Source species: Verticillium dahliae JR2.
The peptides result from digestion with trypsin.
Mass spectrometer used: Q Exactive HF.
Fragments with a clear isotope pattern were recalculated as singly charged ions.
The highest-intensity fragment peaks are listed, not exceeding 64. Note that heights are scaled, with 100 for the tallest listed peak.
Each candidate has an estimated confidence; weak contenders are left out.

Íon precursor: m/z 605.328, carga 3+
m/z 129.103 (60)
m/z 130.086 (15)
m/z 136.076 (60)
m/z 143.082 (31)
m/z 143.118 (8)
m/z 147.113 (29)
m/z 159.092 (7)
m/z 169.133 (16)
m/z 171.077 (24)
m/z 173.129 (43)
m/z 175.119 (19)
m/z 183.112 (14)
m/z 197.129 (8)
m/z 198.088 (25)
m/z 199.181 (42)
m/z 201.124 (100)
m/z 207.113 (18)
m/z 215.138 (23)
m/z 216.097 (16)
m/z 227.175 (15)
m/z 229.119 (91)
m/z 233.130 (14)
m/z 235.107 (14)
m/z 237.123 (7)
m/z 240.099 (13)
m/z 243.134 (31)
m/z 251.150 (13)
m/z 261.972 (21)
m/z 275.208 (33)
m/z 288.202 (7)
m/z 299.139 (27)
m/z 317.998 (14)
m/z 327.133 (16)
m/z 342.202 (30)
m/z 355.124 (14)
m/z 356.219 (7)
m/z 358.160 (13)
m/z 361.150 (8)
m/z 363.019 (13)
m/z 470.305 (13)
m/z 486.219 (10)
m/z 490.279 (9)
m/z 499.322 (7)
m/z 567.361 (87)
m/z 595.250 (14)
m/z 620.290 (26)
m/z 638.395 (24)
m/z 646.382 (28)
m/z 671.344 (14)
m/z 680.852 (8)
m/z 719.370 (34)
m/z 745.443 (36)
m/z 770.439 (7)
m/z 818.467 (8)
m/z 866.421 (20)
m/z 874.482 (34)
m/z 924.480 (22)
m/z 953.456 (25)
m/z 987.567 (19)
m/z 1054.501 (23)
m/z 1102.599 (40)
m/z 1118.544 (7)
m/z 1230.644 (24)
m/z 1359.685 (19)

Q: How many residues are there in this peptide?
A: 15 residues.

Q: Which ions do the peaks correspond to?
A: 147.11 is y1 +K, 275.21 is y2 +K, 646.38 is y5 +EEL, 745.44 is y6 +V, 874.48 is y7 +E, 987.57 is y8 +L, 1102.60 is y9 +D, 1230.64 is y10 +Q, 1359.69 is y11 +E, 229.12 is b2 +VE, 342.20 is b3 +L, 129.10 is y1-H2O, 130.09 is y1-NH3, 499.32 is y4-H2O, 671.34 is y11-H2O 2+, 201.12 is a2, 356.22 is internal ELI, 358.16 is internal DLE, 486.22 is internal IEQD

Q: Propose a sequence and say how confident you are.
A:
  VELIEQDLEVEELKK | 90%

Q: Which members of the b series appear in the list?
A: b2 and b3.